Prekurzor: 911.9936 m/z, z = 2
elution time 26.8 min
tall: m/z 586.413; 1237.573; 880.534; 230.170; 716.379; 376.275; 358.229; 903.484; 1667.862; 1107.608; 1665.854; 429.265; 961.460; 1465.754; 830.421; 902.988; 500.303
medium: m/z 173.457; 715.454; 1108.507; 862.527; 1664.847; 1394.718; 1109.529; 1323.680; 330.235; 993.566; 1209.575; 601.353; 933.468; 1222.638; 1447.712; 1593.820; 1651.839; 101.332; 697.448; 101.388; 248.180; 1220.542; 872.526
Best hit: (+229.16)-QAATDNMFEPLK(+229.16) (almost certain, 99%)
Modifications: a TMT 6/10/11-plex tag on the N-terminus and a TMT 6/10/11-plex tag on K12
Formula: C75[13C]8H133N17[15N]2O24S
Monoisotopic mass: 1821.9701 Da
Mass error: +1.4 ppm
Source protein: Dynein axonemal heavy chain 17 (DNAH17, Q9UFH2)
Residues: 1136-1147
Taxon: Homo sapiens
Neutral mass: 1821.973 Da
Order taken from the database: P10-L11
What each peak is:
230.170: tag ion
330.235: a(1)+
358.229: b(1)+
376.275: y(1)+
429.265: b(2)+
500.303: b(3)+
586.413: y(3)+
601.353: b(4)+
697.448: y(4)-H2O+
715.454: y(4)+
716.379: b(5)+
830.421: b(6)+
862.527: y(5)+
902.988: parent-H2O++
903.484: parent-NH3++
933.468: a(7)+
961.460: b(7)+
993.566: y(6)+
1107.608: y(7)+
1209.575: a(9)+
1220.542: b(9)-NH3+
1222.638: y(8)+
1237.573: b(9)+
1323.680: y(9)+
1394.718: y(10)+
1447.712: b(11)+
1465.754: y(11)+

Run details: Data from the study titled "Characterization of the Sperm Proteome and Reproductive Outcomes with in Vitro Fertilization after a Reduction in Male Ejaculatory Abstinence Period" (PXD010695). Organism: Homo sapiens. Sample details: material: sperm from semen; clinical group: normal. Cleaved with trypsin. Spectra from Orbitrap Fusion, fragmentation method HCD.